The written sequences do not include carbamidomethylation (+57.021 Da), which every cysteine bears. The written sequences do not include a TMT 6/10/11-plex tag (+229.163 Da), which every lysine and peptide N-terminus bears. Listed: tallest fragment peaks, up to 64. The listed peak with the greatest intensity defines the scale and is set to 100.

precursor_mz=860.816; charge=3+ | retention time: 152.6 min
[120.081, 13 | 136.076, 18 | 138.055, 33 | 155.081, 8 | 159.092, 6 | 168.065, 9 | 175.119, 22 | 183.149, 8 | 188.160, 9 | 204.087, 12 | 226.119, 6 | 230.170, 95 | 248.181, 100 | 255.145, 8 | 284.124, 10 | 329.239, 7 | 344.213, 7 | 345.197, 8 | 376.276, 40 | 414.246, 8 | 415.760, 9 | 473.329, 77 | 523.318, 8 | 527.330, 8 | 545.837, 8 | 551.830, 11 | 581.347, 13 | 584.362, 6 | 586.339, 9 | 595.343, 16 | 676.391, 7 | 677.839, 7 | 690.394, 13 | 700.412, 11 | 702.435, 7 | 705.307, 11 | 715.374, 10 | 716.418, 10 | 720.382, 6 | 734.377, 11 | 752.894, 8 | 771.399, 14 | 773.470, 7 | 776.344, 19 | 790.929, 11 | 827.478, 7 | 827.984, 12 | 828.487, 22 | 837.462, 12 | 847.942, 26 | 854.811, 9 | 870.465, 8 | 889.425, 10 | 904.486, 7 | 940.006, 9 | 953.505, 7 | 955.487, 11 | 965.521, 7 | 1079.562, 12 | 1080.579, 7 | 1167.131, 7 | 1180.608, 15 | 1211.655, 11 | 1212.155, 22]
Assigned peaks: 230.17 whole tag, 473.33 y2, 376.28 y1, 847.94 b14(2+), 790.93 b13(2+), 734.38 b12(2+), 284.12 int. GPE, 715.37 b5, 854.81 parent-H2O(3+), 940.01 b16(2+), 702.44 y4, 677.84 b11(2+), 773.47 y5, 904.49 b15(2+), 344.21 b1, 584.36 y3-NH3, 159.09 Imm-W
ID: NGAGWGPEREAIINLATQPK [confident, 99%]
Modifications: only the fixed ones | Formula: C109[13C]8H188N30[15N]2O33 | Monoisotopic mass: 2579.4226 Da | Matched intensity: 36% | Bonds covered: 10 of 19 | Observed mass: 2579.426 Da

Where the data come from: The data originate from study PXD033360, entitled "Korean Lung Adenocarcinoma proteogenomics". The sample comes from Homo sapiens. Sample details: material: lung tissue; clinical group: never-smoker lung adenocarcinoma without EGFR or ALK alteration; extract: tryptic peptides, high-pH reversed-phase fraction, global proteome; fraction: 1. Protein cleavage by trypsin. Fragmentation: HCD; instrument: Q Exactive.